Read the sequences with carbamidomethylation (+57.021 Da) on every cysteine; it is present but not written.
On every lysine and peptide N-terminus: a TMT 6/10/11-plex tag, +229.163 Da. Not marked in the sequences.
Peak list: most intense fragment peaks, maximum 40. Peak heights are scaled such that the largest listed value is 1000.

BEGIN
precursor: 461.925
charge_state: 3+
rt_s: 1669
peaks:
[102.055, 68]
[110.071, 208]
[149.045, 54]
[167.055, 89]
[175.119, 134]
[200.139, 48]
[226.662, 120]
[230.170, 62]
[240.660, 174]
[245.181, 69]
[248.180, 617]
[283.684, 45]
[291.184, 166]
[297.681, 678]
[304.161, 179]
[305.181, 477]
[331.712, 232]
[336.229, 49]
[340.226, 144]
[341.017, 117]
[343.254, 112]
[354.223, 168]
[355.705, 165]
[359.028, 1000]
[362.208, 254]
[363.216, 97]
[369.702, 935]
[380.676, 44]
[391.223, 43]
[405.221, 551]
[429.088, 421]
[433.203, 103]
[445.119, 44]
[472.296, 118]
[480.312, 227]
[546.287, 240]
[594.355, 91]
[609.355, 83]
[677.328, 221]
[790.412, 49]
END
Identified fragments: 102.055: immonium E, 110.071: immonium H, 175.119: y1, 230.170: whole tag, 240.660: b2++, 297.681: b3++, 304.161: y2, 343.254: b1, 354.223: b4++, 433.203: y3, 480.312: b2, 546.287: y4, 594.355: b3, 677.328: y5, 790.412: y6
Putative IDs:
- LHNLMIEER - 99%
Mods: only the fixed ones | Elemental formula: C57[13C]4H103N16[15N]O17S | Calculated monoisotopic mass: 1382.7543 Da | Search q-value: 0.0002 | Neutral mass: 1382.753 Da | Stretches of unproven order: none

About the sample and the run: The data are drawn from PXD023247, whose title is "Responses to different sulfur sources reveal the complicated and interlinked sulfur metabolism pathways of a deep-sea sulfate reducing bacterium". Species of origin: Oceanidesulfovibrio marinus. Sample details: run type: fraction series; strain: CS1; material: cells. Proteins were digested with trypsin. The instrument in this experiment was Q Exactive Plus; ions were fragmented by HCD.